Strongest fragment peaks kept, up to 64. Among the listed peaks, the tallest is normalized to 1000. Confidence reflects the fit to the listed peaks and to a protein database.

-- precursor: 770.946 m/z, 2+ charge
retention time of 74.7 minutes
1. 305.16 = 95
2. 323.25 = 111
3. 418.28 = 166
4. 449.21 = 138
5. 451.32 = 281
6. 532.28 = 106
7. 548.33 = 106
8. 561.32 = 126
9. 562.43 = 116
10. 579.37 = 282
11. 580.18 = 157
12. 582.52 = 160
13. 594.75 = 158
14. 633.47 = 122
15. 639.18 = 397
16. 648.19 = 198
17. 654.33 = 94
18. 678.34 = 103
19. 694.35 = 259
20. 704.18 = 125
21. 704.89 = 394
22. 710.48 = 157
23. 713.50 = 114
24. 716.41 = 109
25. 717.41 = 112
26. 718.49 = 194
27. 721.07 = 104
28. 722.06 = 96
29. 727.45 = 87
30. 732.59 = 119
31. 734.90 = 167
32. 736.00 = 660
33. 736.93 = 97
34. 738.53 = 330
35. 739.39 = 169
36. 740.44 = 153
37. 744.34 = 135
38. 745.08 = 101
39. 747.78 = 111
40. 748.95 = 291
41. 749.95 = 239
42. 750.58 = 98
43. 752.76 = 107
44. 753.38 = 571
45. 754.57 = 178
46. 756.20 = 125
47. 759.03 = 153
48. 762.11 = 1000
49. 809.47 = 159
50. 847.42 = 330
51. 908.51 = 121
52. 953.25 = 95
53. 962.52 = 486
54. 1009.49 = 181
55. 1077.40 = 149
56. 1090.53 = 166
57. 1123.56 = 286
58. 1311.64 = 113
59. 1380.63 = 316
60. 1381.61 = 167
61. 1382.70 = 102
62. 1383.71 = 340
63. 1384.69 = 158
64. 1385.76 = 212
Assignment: (+304.21)-LNTVDDQK(+304.21) (confidence 99%)
PTMs: a TMTpro tag on the N-terminus and a TMTpro tag on K8
Theoretical neutral mass: 1539.8754 Da
Explained intensity: 32%
Measured neutral mass: 1539.877 Da
Order not fixed by the main ion series: none
Ions assigned:
y1	451.32
y2	579.37
y3	694.35
y4	809.47
y5	908.51
y6	1009.49
y7	1123.56
b1	418.28
b2	532.28
b3	633.47
b5	847.42
b6	962.52
b7	1090.53
y2-H2O	561.32
precursor-H2O(2+)	762.11

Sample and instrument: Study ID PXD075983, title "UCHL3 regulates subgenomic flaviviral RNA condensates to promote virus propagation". The analysed material came from Homo sapiens. The sample: strain: HEK293; material: streptavidin pulldown of cell lysate; extract: biotinylated proteins (BASU proximity labelling, streptavidin enrichment); mixed conditions: ZIKV sfRNA-BoxB or control RNA motif, Zika virus or mock infection. For digestion, trypsin was used. How were the spectra acquired? On Q Exactive HF, using CID. MS2 resolution: low (0.5 m/z tolerance).